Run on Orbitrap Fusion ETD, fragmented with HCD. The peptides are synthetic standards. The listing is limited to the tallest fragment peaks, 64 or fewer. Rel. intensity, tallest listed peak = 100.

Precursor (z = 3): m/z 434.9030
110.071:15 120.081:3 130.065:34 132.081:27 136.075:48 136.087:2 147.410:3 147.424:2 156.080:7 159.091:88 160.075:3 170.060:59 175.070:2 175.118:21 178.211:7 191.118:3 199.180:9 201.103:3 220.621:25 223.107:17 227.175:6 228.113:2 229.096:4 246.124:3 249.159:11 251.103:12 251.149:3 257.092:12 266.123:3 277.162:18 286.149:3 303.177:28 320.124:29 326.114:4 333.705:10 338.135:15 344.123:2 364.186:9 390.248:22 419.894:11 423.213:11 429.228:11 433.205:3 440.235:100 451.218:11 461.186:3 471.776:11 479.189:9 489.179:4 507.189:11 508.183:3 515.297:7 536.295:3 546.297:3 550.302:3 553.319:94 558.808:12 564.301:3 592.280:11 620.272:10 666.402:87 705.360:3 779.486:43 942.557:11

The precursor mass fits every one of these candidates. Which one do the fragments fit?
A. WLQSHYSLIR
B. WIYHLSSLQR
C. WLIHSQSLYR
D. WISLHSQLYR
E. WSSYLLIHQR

It's E: WSSYLLIHQR. b and y ions matched in the spectrum: 2 for A, 3 for B, 3 for C, 2 for D and 14 for E.

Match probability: 99%
Assigned peaks: 175.12: y(1), 303.18: y(2), 440.24: y(3), 220.62: y(3)^2, 553.32: y(4), 277.16: y(4)^2, 666.40: y(5), 333.71: y(5)^2, 779.49: y(6), 390.25: y(6)^2, 942.56: y(7), 471.78: y(7)^2, 515.30: y(8)^2, 558.81: y(9)^2, 286.15: y(2)-NH3, 423.21: y(3)-NH3, 536.30: y(4)-NH3, 550.30: y(9)-NH3^2, 246.12: a(2), 429.23: precursor-NH3^3, 175.07: internal SS, 199.18: internal LL-CO, 223.11: internal SY-CO, 227.18: internal LL, 251.10: internal SY, 251.15: internal IH, 266.12: internal HQ, 320.12: internal SSY-H2O, 338.14: internal SSY, 364.19: internal SYL, 451.22: internal SSYL, 110.07: H immonium, 136.08: Y immonium, 159.09: W immonium